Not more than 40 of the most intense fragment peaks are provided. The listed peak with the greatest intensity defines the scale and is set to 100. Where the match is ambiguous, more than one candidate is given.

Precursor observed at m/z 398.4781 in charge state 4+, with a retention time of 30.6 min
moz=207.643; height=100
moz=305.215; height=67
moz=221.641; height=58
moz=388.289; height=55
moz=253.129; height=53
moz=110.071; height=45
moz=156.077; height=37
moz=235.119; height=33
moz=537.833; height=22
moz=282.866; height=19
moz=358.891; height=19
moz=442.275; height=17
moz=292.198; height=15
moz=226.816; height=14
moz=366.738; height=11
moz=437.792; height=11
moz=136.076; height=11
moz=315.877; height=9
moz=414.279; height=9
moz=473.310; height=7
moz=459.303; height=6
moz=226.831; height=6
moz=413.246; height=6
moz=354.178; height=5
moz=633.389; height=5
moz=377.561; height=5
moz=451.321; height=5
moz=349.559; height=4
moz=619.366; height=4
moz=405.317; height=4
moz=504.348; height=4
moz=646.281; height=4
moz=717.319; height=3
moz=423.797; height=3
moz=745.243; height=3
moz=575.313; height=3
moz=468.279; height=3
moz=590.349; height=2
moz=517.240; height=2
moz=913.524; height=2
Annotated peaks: y1 +H = 156.077, y2 +P = 253.129, y3 +T = 354.178, y4 +Y = 517.240, y5 +E = 646.281, y6 +A = 717.319, y7++ +K[TMTpro] = 575.313, b1 +[TMTpro]-H = 442.275, b1++ = 221.641, b2++ +K[TMTpro] = 437.792, b2+++ = 292.198, b3++ +A = 473.310, b3+++ = 315.877, b4++ +E = 537.833, b4+++ = 358.891, b5++ +Y = 619.366, b5+++ = 413.246, y2-H2O = 235.119, a1 = 414.279, K[TMTpro]A internal = 504.348, K[TMTpro]AE internal = 633.389, imm. H = 110.071, imm. Y = 136.076, whole tag = 305.215
Plausible peptides:
1. [TMTpro]-HK[TMTpro]AEYTPH: near certain, 99%
PTMs: a TMTpro tag on the N-terminus and a TMTpro tag on K2
Molecular formula: C60[13C]14H113N15[15N]4O19
Explained intensity: 65%
Bonds covered: 7 of 7
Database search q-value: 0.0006
Peptide ends: one end was not made by the enzyme
Residues the ladder does not order: none

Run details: Digestion: trypsin. Data acquired on Orbitrap Fusion Lumos.